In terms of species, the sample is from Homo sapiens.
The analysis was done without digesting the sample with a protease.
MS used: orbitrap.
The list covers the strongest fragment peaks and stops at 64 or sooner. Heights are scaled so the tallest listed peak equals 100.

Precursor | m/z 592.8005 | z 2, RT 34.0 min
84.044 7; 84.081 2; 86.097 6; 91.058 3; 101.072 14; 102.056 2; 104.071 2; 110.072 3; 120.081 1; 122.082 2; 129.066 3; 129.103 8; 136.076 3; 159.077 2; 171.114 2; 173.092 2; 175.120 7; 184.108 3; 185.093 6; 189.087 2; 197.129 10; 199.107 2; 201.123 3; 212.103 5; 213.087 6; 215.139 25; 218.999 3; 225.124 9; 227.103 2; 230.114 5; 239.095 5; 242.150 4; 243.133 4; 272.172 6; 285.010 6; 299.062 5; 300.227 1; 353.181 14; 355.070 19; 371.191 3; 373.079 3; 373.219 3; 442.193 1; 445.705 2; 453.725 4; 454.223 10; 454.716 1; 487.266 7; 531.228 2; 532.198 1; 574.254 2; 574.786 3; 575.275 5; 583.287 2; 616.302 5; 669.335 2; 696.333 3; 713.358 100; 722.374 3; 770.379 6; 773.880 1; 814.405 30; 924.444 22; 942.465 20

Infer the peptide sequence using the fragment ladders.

Given a precursor m/z of 592.8005 and a charge of 2+, the neutral mass equals 1183.586 Da.

y series read C-terminus first; origin at water plus a proton (19.018):
y1 175.120: +156.102 = R
y2 272.172: +97.052 = P
y3 373.219: +101.047 = T
y4 487.266: +114.047 = N
y5 616.302: +129.036 = E
y6 713.358: +97.056 = P
y7 814.405: +101.047 = T
y8 942.465: +128.060 = Q
Final y -> MH+: 242.13 = a gap that fits E + L/I, or K + N (order open)

b ions, from the N-terminus, starting at a proton (1.007):
b2 243.133: +242.126 = a gap that fits E + L/I, or K + N (order open)
b3 371.191: +128.058 = Q

What the steps support is <gap 242.126>QTPENTPR; they leave the rest open.

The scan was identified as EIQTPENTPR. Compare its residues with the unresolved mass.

- EI: calculated 242.127, observed 242.126
The whole peptide comes to 1183.583 Da, against 1183.586 measured.

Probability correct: 0.99
Ions assigned: 713.358 = y6, 814.405 = y7, 215.139 = a2, 924.444 = y8-H2O, 942.465 = y8, 101.072 = imm Q, 353.181 = b3-H2O, 454.223 = b4-H2O, 225.124 = b2-H2O, 487.266 = y4, 84.044 = imm E-H2O, 175.120 = y1, 86.097 = imm L/I, 272.172 = y2, 230.114 = int. QT, 616.302 = y5, 212.103 = int. QT-H2O, 242.150 = int. IQ, 243.133 = b2, 371.191 = b3, 373.219 = y3, 696.333 = y6-NH3, 102.056 = a1, 199.107 = int. TP, 171.114 = int. TP-CO, 227.103 = int. PE, 442.193 = int. TPEN